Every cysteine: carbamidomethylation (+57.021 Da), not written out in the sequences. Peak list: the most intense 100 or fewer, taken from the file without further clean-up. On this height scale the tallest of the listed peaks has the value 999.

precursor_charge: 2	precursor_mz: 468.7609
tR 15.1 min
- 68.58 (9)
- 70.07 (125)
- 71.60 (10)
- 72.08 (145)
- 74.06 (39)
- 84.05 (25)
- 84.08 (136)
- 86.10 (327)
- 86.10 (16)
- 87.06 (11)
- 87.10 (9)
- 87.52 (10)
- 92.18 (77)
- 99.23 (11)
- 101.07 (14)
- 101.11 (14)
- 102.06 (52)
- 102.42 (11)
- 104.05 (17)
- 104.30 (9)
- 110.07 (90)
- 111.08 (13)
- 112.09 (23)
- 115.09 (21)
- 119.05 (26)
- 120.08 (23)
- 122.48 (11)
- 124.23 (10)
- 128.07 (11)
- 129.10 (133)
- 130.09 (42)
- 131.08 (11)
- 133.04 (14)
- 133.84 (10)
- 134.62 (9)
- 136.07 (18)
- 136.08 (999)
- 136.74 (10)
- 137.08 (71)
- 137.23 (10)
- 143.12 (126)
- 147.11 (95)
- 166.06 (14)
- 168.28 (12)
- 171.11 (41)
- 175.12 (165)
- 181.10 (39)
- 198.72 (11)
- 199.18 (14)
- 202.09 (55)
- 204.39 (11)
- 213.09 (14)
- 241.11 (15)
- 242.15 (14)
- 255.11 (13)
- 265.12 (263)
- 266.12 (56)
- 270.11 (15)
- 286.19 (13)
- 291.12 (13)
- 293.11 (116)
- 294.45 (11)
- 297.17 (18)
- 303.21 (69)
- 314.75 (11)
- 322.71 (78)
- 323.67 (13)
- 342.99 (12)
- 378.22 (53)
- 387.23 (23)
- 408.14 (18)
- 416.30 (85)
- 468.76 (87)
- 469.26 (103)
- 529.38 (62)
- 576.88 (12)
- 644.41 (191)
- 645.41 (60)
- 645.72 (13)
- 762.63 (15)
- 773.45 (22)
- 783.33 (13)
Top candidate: YQ(deam)DLIKR, 99%
Formula: C42H69N11O13 | Precursor mass error: -0.4 ppm | Cleavages seen: 6 of 6 | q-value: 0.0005 | Order not fixed by the main ion series: none
Annotation: 84.08 = K-NH3 immonium, 86.10 = L/I immonium, 87.10 = L/I immonium iso1, 101.11 = K immonium, 112.09 = R-NH3 immonium, 136.08 = Y immonium, 137.08 = Y immonium iso1, 175.12 = y(1), 265.12 = a(2), 266.12 = a(2) iso1, 286.19 = y(2)-NH3, 293.11 = b(2), 303.21 = y(2), 322.71 = y(5)^2, 378.22 = y(6)-H2O^2, 387.23 = y(6)^2, 408.14 = b(3), 416.30 = y(3), 468.76 = precursor^2, 469.26 = precursor^2 iso1, 529.38 = y(4), 644.41 = y(5), 645.41 = y(5) iso1, 773.45 = y(6)

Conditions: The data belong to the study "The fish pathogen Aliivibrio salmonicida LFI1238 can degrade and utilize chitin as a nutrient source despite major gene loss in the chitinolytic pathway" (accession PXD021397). Source species: Aliivibrio salmonicida LFI1238. Experimental condition: strain: LFI1238; medium: minimal medium with 1% beta-chitin as sole carbon source; time: mid-exponential phase. The proteins underwent trypsin digestion. MS instrument: Q Exactive | fragmentation: HCD.